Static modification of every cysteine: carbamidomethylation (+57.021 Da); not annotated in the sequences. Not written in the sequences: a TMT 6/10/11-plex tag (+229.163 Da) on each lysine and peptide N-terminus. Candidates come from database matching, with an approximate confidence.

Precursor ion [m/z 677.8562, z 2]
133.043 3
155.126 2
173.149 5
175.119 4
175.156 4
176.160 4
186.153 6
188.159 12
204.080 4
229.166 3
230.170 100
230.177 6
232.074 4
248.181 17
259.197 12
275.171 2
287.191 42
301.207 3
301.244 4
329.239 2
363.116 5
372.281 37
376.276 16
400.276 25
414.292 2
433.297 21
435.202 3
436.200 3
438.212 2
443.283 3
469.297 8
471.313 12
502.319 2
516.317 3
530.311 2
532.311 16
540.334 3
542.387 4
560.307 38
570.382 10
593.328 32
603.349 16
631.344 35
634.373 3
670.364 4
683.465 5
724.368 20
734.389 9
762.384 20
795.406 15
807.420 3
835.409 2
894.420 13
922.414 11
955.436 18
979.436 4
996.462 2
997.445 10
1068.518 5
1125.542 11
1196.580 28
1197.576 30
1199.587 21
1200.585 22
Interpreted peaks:
immonium C(cam)	133.043
internal CA-CO	204.080
whole tag	230.170
internal CA	232.074
a1	259.197
b1	287.191
internal CAM	363.116
a2	372.281
y1	376.276
b2	400.276
y2	433.297
a3	532.311
b3	560.307
y3	593.328
a4	603.349
b4	631.344
y4	724.368
a5	734.389
b5	762.384
y5	795.406
a6	894.420
b6	922.414
y6	955.436
b7	979.436
y7	1068.518
Top hit: GICAMCGK, 0.99
Modifications: only the fixed ones | Elemental formula: C50[13C]8H101N13[15N]2O15S3 | Calculated mass: 1353.6973 Da | Share of listed intensity explained: 66% | Protein: Cysteine-rich PDZ-binding protein (Cript, Q792Q4) | Residues: 81-88 | Taxon: Rattus norvegicus | Measured neutral mass: 1353.698 Da

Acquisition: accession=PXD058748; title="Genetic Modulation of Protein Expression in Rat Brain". The sample was taken from Rattus norvegicus. Experimental condition: material: whole brain. Digestion of the proteins employed trypsin. MS instrument: Orbitrap Fusion | fragmentation: HCD.